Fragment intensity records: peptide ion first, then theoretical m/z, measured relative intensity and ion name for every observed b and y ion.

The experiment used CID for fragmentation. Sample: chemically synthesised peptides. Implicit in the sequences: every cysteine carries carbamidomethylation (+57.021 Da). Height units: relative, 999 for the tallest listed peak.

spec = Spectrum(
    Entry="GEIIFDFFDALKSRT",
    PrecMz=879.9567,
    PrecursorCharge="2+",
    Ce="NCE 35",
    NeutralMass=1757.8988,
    peak_list=[(276.167, 10, "y2"), (300.155, 200, "b3"), (363.199, 200, "y3"), (395.725, 10, "y7++"), (413.239, 100, "b4"), (469.259, 20, "y8++"), (491.294, 260, "y4"), (560.308, 70, "b5"), (600.306, 90, "y10++"), (604.378, 190, "y5"), (673.841, 569, "y11++"), (675.335, 959, "b6"), (730.383, 739, "y12++"), (742.377, 20, "b13++"), (786.925, 659, "y13++"), (790.442, 410, "y7"), (820.428, 729, "b14++"), (822.403, 150, "b7"), (851.446, 50, "y14++"), (937.510, 519, "y8"), (969.472, 110, "b8"), (1084.499, 999, "b9"), (1155.536, 130, "b10"), (1199.605, 759, "y10"), (1268.620, 90, "b11"), (1346.674, 689, "y11"), (1396.715, 20, "b12"), (1459.758, 120, "y12"), (1483.747, 20, "b13")]
)

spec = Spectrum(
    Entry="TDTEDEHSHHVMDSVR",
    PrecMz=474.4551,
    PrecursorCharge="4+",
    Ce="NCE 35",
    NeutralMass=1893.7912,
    peak_list=[(217.082, 60, "b2"), (361.219, 10, "y3"), (402.193, 20, "y10+++"), (414.654, 10, "b7++"), (422.211, 20, "y7++"), (430.178, 40, "b11+++"), (445.207, 210, "y11+++"), (483.549, 30, "y12+++"), (526.699, 60, "b9++"), (534.256, 20, "y9++"), (560.246, 999, "y14+++"), (562.199, 30, "b5"), (595.229, 30, "b10++"), (598.588, 200, "y15+++"), (607.287, 60, "y5"), (724.820, 10, "y12++")]
)

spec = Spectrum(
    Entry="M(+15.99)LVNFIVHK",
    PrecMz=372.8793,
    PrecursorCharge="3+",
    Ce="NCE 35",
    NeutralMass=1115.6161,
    peak_list=[(147.113, 60, "y1"), (192.124, 120, "y3++"), (248.666, 90, "y4++"), (261.127, 100, "b2"), (284.172, 60, "y2"), (322.200, 100, "y5++"), (360.195, 40, "b3"), (379.221, 200, "y6++"), (383.240, 849, "y3"), (428.756, 999, "y7++"), (474.238, 100, "b4"), (485.763, 280, "b8++"), (496.324, 160, "y4"), (621.307, 430, "b5"), (643.393, 40, "y5"), (734.391, 20, "b6"), (757.436, 20, "y6")]
)

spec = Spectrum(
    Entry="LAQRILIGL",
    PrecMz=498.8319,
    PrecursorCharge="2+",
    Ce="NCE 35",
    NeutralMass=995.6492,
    peak_list=[(185.128, 60, "b2"), (189.123, 350, "y2"), (302.207, 330, "y3"), (313.187, 20, "b3"), (348.232, 120, "b6++"), (404.774, 300, "b7++"), (406.771, 120, "y7++"), (415.292, 90, "y4"), (433.285, 879, "b8++"), (442.290, 210, "y8++"), (469.288, 120, "b4"), (528.376, 20, "y5"), (582.372, 120, "b5"), (684.477, 60, "y6"), (695.456, 669, "b6"), (808.540, 999, "b7"), (812.535, 130, "y7"), (865.562, 150, "b8"), (883.572, 40, "y8")]
)

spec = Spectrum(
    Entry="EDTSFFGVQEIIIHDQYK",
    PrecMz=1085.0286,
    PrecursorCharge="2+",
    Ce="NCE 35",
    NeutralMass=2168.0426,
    peak_list=[(310.176, 13, "y2"), (346.124, 13, "b3"), (433.157, 38, "b4"), (438.235, 89, "y3"), (553.262, 253, "y4"), (579.811, 38, "y9++"), (580.225, 63, "b5"), (643.841, 38, "y10++"), (690.321, 734, "y5"), (693.375, 25, "y11++"), (721.886, 63, "y12++"), (727.293, 51, "b6"), (784.315, 51, "b7"), (795.420, 228, "y13++"), (803.405, 809, "y6"), (808.901, 25, "b14++"), (866.415, 63, "b15++"), (868.954, 278, "y14++"), (883.383, 152, "b8"), (912.470, 152, "y15++"), (916.489, 835, "y7"), (962.994, 999, "y16++"), (1011.442, 126, "b9"), (1020.507, 228, "y17++"), (1029.573, 417, "y8"), (1140.484, 190, "b10"), (1158.615, 455, "y9"), (1253.568, 190, "b11"), (1286.674, 645, "y10"), (1366.652, 139, "b12"), (1385.742, 190, "y11"), (1442.764, 911, "y12"), (1479.737, 101, "b13"), (1589.832, 379, "y13"), (1616.796, 139, "b14"), (1731.822, 152, "b15"), (1736.901, 38, "y14"), (1823.933, 13, "y15"), (1859.881, 51, "b16")]
)

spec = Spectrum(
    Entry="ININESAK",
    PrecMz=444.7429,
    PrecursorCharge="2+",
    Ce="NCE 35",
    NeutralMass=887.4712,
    peak_list=[(147.113, 30, "y1"), (218.150, 30, "y2"), (228.134, 659, "b2"), (305.182, 130, "y3"), (331.179, 30, "y6++"), (341.218, 140, "b3"), (388.201, 30, "y7++"), (434.225, 160, "y4"), (455.261, 20, "b4"), (548.267, 689, "y5"), (584.304, 30, "b5"), (661.352, 999, "y6"), (671.336, 30, "b6"), (742.373, 30, "b7"), (775.394, 529, "y7")]
)

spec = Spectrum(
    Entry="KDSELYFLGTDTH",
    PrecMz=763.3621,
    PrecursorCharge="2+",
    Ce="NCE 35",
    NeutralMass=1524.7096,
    peak_list=[(244.129, 101, "b2"), (257.124, 252, "y2"), (331.161, 30, "b3"), (372.151, 91, "y3"), (442.213, 50, "b7++"), (460.204, 81, "b4"), (473.199, 101, "y4"), (477.222, 20, "y8++"), (530.221, 898, "y5"), (533.764, 10, "y9++"), (573.288, 313, "b5"), (635.304, 30, "b11++"), (643.305, 676, "y6"), (685.827, 30, "b12++"), (736.351, 596, "b6"), (790.373, 868, "y7"), (883.420, 545, "b7"), (953.436, 827, "y8"), (996.504, 999, "b8"), (1053.525, 141, "b9"), (1066.520, 293, "y9"), (1154.573, 161, "b10"), (1195.563, 61, "y10"), (1269.600, 827, "b11"), (1282.595, 252, "y11"), (1370.647, 414, "b12"), (1397.622, 282, "y12")]
)

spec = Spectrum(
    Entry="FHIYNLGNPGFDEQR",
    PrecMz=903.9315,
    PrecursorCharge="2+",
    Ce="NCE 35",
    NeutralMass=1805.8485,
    peak_list=[(285.135, 120, "b2"), (303.178, 40, "y2"), (398.219, 210, "b3"), (432.220, 60, "y3"), (547.247, 70, "y4"), (561.282, 50, "b4"), (630.812, 10, "b11++"), (675.325, 100, "b5"), (694.315, 50, "y5"), (751.337, 60, "y6"), (752.846, 20, "b13++"), (761.868, 40, "y13++"), (788.409, 350, "b6"), (830.397, 140, "y14++"), (845.430, 120, "b7"), (848.390, 999, "y7"), (959.473, 579, "b8"), (962.433, 160, "y8"), (1019.454, 549, "y9"), (1056.526, 20, "b9"), (1113.548, 30, "b10"), (1132.538, 170, "y10"), (1246.581, 240, "y11"), (1260.616, 70, "b11"), (1375.643, 80, "b12"), (1409.644, 320, "y12"), (1504.686, 40, "b13"), (1522.729, 250, "y13"), (1632.744, 20, "b14")]
)

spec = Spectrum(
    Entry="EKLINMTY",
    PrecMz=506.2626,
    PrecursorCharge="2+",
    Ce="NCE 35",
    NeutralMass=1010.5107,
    peak_list=[(182.081, 828, "y1"), (258.145, 43, "b2"), (283.129, 514, "y2"), (371.229, 43, "b3"), (414.169, 414, "y3"), (415.726, 143, "b7++"), (484.313, 728, "b4"), (528.212, 999, "y4"), (598.356, 100, "b5"), (641.296, 128, "y5"), (729.396, 143, "b6"), (754.380, 300, "y6"), (830.444, 514, "b7")]
)

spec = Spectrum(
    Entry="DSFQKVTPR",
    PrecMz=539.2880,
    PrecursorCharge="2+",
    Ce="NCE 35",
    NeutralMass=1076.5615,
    peak_list=[(175.119, 60, "y1"), (203.066, 10, "b2"), (272.172, 200, "y2"), (300.695, 20, "y5++"), (350.135, 60, "b3"), (364.724, 40, "y6++"), (373.219, 509, "y3"), (403.706, 10, "b7++"), (438.259, 250, "y7++"), (452.232, 10, "b8++"), (472.288, 729, "y4"), (478.193, 110, "b4"), (481.775, 999, "y8++"), (600.383, 569, "y5"), (606.288, 50, "b5"), (705.357, 260, "b6"), (728.441, 200, "y6"), (806.404, 130, "b7"), (875.510, 30, "y7"), (903.457, 20, "b8")]
)

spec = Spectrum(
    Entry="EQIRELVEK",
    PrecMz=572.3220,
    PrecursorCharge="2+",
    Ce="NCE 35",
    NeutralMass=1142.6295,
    peak_list=[(258.108, 380, "b2"), (276.155, 250, "y2"), (371.193, 40, "b3"), (375.224, 160, "y3"), (385.214, 20, "b6++"), (434.748, 10, "b7++"), (443.771, 20, "y7++"), (488.308, 190, "y4"), (499.269, 110, "b8++"), (507.801, 390, "y8++"), (527.294, 60, "b4"), (617.350, 60, "y5"), (656.336, 190, "b5"), (769.420, 270, "b6"), (773.452, 90, "y6"), (868.489, 999, "b7"), (886.536, 110, "y7"), (997.531, 879, "b8"), (1014.594, 20, "y8")]
)

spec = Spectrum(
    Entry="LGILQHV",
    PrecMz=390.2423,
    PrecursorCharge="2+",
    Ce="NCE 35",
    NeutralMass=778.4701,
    peak_list=[(118.086, 10, "y1"), (171.113, 190, "b2"), (255.145, 150, "y2"), (284.197, 390, "b3"), (305.190, 400, "y5++"), (331.703, 120, "b6++"), (333.700, 40, "y6++"), (383.204, 280, "y3"), (397.281, 40, "b4"), (496.288, 999, "y4"), (525.340, 50, "b5"), (609.372, 529, "y5"), (662.398, 50, "b6"), (666.393, 450, "y6")]
)